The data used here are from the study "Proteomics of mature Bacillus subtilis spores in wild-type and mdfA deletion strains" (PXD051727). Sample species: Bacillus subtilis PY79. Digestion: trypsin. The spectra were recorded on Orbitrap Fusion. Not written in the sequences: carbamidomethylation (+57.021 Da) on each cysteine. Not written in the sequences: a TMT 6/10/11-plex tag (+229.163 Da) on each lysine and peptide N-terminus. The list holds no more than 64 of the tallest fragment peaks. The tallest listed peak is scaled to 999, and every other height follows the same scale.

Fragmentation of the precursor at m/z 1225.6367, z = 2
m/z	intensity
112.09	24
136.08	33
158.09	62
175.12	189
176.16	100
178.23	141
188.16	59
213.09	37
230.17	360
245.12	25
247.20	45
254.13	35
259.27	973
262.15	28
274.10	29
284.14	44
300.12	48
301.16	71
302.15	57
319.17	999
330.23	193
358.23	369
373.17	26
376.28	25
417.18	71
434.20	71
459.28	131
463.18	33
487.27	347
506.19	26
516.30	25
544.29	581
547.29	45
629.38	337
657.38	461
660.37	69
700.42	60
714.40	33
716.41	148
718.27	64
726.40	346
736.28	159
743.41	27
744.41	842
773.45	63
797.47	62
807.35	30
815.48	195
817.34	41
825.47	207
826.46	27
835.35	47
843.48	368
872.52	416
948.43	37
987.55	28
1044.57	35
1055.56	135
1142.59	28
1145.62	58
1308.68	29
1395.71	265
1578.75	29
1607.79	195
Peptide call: QEGISVPDSYTGDVILLDGSR [confident, 99%]
Modified residues: only the fixed ones
Share of listed intensity explained: 80%
Bond coverage: 19 of 20
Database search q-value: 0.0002
Observed mass: 2449.259 Da
Residues the ladder does not order: P7-D8
Explained peaks:
| m/z | ion |
|---|---|
| 112.09 | Imm-R-NH3 |
| 136.08 | Imm-Y |
| 158.09 | y1-NH3 |
| 175.12 | y1 |
| 213.09 | PD internal |
| 230.17 | cleaved tag |
| 245.12 | y2-NH3 |
| 262.15 | y2 |
| 274.10 | TGD internal |
| 300.12 | PDS internal |
| 301.16 | y3-H2O |
| 302.15 | y3-NH3 |
| 319.17 | y3 |
| 330.23 | a1 |
| 358.23 | b1 |
| 373.17 | TGDV internal |
| 417.18 | y4-NH3 |
| 434.20 | y4 |
| 459.28 | a2 |
| 463.18 | PDSY internal |
| 487.27 | b2 |
| 516.30 | a3 |
| 544.29 | b3 |
| 547.29 | y5 |
| 629.38 | a4 |
| 657.38 | b4 |
| 660.37 | y6 |
| 716.41 | a5 |
| 726.40 | b5-H2O |
| 744.41 | b5 |
| 773.45 | y7 |
| 815.48 | a6 |
| 825.47 | b6-H2O |
| 826.46 | b6-NH3 |
| 843.48 | b6 |
| 872.52 | y8 |
| 987.55 | y9 |
| 1044.57 | y10 |
| 1055.56 | b8 |
| 1142.59 | b9 |
| 1145.62 | y11 |
| 1308.68 | y12 |
| 1395.71 | y13 |
| 1578.75 | b13 |
| 1607.79 | y15 |